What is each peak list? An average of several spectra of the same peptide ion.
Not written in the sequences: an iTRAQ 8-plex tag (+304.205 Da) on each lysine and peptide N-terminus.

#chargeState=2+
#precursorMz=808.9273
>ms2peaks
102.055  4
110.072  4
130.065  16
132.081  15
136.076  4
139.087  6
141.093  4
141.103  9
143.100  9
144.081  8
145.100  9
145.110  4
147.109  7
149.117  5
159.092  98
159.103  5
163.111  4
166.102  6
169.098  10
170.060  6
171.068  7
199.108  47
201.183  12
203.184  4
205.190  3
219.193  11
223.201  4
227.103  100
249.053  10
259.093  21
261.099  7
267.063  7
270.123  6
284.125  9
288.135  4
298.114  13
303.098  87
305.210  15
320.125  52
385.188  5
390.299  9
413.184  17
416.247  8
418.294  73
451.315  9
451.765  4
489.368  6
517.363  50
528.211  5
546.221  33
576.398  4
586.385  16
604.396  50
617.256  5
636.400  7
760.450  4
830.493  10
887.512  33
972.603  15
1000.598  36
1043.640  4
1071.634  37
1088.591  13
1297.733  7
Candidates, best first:
- LVSPEGLAPEWD (99%)
PTMs: only the fixed ones; Elemental formula: C67[13C]7H113N16[15N]O23; Calculated monoisotopic mass: 1615.8400 Da; Share of listed intensity explained: 68%; Cleavages seen: 8 of 11; Protein: Methylglyoxal reductase DkgB (dkgB, P30863); Protein positions: 256-267
Peak annotations:
102.055 imm. E
141.103 internal AP-CO
159.092 imm. W
169.098 internal AP
199.108 internal PE-CO
227.103 internal PE
284.125 internal PEG
305.210 tag ion
320.125 y(2)
390.299 a(1)
413.184 internal PEW
418.294 b(1)
489.368 a(2)
517.363 b(2)
528.211 y(4)-H2O
546.221 y(4)
576.398 a(3)
586.385 b(3)-H2O
604.396 b(3)
617.256 y(5)
830.493 b(5)
887.512 b(6)
972.603 a(7)
1000.598 b(7)
1043.640 a(8)
1071.634 b(8)
1297.733 b(10)

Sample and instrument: Sampled organism(s): Escherichia coli. Fragmented using HCD.